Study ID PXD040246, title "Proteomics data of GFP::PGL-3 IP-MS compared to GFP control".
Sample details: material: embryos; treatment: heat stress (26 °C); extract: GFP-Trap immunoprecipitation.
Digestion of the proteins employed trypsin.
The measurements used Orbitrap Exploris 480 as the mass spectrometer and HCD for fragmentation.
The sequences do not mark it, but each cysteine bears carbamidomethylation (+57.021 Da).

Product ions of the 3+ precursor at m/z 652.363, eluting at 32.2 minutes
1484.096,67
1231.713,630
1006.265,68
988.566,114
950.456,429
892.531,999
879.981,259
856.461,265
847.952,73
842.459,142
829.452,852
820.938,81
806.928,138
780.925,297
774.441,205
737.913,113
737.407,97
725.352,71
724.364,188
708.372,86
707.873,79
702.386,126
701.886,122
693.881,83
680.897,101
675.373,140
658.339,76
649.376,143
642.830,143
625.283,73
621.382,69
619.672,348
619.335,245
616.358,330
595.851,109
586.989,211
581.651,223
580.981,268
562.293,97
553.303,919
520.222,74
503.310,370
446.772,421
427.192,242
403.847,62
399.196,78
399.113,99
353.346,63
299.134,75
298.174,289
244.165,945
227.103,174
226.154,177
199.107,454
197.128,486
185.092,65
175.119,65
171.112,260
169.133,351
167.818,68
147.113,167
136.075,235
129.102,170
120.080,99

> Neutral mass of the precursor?
M = (m/z − 1.00728) × 3 = 1954.067 Da.

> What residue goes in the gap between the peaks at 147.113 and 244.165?
The difference is 97.052, which corresponds to proline (P), residue mass 97.053.

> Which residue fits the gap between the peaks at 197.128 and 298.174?
Spacing 101.046 -> threonine (T), residue mass 101.048.

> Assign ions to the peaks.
{"129.102": "y1-H2O", "147.113": "y1", "169.133": "a2", "171.112": "internal PT-CO", "185.092": "internal PS", "197.128": "b2", "199.107": "internal PT", "226.154": "y2-H2O", "227.103": "internal PE", "244.165": "y2", "298.174": "b3", "299.134": "internal PSN", "427.192": "internal PSNGA", "446.772": "y8++", "503.310": "y9++", "553.303": "y16+++", "586.989": "y17+++", "616.358": "y11++", "619.335": "y18+++", "619.672": "y18+++ M+1", "649.376": "internal PARPQV", "724.364": "b8", "737.407": "y14++", "737.913": "y14++ M+1", "780.925": "y15++", "806.928": "b16++", "820.938": "y16-NH3++", "829.452": "y16++", "847.952": "b17-NH3++", "856.461": "b17++", "879.981": "y17++", "892.531": "y8", "950.456": "b10", "1231.713": "y11"}

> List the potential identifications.
1. VPTPSNGAPEIPARPQVPK (99%)